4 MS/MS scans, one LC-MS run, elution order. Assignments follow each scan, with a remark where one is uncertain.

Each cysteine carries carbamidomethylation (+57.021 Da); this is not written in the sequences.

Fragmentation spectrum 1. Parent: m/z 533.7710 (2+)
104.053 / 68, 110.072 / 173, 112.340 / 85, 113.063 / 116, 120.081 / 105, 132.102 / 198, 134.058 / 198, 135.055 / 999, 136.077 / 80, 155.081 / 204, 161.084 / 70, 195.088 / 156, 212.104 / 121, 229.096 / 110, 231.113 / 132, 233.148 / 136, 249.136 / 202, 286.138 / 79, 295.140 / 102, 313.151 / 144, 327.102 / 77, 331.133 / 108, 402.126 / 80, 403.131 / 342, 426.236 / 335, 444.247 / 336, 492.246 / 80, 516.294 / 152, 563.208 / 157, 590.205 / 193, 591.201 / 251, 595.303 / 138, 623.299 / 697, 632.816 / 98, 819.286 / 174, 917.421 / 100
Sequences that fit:
  HGPSLMPGGTL, probability 75%
Ions assigned: {"b6": 623.299, "y5": 444.247, "y5-H2O": 426.236, "y1": 132.102, "immonium H": 110.072, "b2": 195.088, "PGGT internal": 313.151, "a6": 595.303, "y2": 233.148, "PGG internal": 212.104, "immonium M": 104.053}

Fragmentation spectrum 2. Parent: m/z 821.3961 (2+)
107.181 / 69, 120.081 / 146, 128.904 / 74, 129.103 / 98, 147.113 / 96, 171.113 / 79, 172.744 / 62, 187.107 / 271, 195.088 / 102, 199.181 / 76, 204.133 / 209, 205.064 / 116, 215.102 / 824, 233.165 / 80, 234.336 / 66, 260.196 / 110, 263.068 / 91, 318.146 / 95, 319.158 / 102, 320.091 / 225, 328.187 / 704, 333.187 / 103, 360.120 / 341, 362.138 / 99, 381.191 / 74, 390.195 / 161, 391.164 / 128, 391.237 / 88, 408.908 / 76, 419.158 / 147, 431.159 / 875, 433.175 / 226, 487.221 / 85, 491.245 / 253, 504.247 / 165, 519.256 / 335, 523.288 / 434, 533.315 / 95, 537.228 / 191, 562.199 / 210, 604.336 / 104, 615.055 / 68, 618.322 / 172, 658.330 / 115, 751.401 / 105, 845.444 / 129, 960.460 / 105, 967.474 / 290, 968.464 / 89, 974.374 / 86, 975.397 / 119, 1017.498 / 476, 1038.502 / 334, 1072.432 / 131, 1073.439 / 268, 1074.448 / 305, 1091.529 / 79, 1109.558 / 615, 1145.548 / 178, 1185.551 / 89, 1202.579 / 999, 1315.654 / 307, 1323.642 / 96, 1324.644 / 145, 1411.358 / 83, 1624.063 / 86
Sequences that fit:
  IGM[+15.9949]DVAASEFLTADGK as its M+1 isotope, probability 99%
Ions assigned: {"y11": 1109.558, "y10": 1038.502, "y9": 967.474, "y2-NH3": 187.107, "y5": 491.245, "b4": 433.175, "GM[+15.9949]D internal": 320.091, "y2": 204.133, "y4": 390.195, "GM[+15.9949]DV internal": 419.158, "immonium F": 120.081, "y13 M+1": 1324.644, "y7": 751.401, "y6": 604.336, "y3": 319.158, "M[+15.9949]DV internal": 362.138, "y1-H2O": 129.103, "y1": 147.113, "y13": 1323.642, "b3": 318.146, "y11-H2O": 1091.529, "b2": 171.113}

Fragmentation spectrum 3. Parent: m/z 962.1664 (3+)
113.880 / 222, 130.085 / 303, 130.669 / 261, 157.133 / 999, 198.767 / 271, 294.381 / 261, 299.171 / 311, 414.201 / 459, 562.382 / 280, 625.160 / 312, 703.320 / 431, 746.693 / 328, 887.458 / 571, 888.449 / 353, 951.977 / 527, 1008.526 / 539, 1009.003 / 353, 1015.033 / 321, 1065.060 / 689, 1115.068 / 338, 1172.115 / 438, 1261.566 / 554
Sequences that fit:
  ALNDQNVLLEGTLLKPNM[+15.9949]VTPGSDAEK as its M+1 isotope, probability 75%
  ALNDQN[+0.9840]VLLEGTLLKPNM[+15.9949]VTPGSDAEK, probability 15%
Deamidation and a 13C precursor both add about 1 Da.
Ions assigned (best match): {"a2": 157.133, "y20(2+)": 1065.060, "y17(2+)": 887.458, "y12": 1261.566, "y19(2+)": 1008.526, "y18(2+)": 951.977, "b4": 414.201, "y7": 703.320, "b3": 299.171, "y1-NH3": 130.085}

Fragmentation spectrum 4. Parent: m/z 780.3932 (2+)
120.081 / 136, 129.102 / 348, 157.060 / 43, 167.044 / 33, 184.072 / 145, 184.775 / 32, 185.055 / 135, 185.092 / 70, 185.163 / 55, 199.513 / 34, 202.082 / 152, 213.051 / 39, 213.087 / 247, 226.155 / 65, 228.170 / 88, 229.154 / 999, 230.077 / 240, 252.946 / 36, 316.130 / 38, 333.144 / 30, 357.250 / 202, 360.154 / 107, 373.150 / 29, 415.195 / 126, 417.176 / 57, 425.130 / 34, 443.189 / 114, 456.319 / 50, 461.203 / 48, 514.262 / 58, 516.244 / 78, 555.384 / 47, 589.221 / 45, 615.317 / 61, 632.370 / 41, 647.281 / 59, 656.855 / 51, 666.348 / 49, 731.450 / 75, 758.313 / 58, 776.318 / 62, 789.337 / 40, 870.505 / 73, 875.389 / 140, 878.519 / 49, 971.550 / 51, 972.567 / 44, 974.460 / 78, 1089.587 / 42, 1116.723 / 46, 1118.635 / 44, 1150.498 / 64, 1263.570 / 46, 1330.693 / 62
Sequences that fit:
  NDPDFTWEVVKPL, probability 99%
Termini: one end was not made by the enzyme
Ions assigned: {"y2": 229.154, "DP internal": 213.087, "b2": 230.077, "y3": 357.250, "a2": 202.082, "immonium F": 120.081, "WEV internal": 415.195, "PDF internal": 360.154, "VK internal": 228.170, "TWEV internal": 516.244, "y7": 870.505, "DP-CO internal": 185.092, "KP internal": 226.155, "PDFTWE internal": 776.318, "y11": 1330.693, "PDFTW internal": 647.281, "WEVV internal": 514.262, "TWE internal": 417.176, "y8": 971.550, "y11-H2O(2+)": 656.855, "y4": 456.319, "PDFT internal": 461.203, "y5": 555.384, "b5": 589.221, "y9": 1118.635, "b2-NH3": 213.051, "WE internal": 316.130, "b4-NH3": 425.130}

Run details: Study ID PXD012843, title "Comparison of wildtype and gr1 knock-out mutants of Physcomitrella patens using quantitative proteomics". Species of origin: Physcomitrium patens. Experimental condition: material: protonema; treatment: high light; time: 1 h; mixed genotypes: wild type background (plastid roGFP2 sensor line) and gr1 knockout. Protein cleavage by trypsin. Note that the data were acquired on Q Exactive with HCD fragmentation.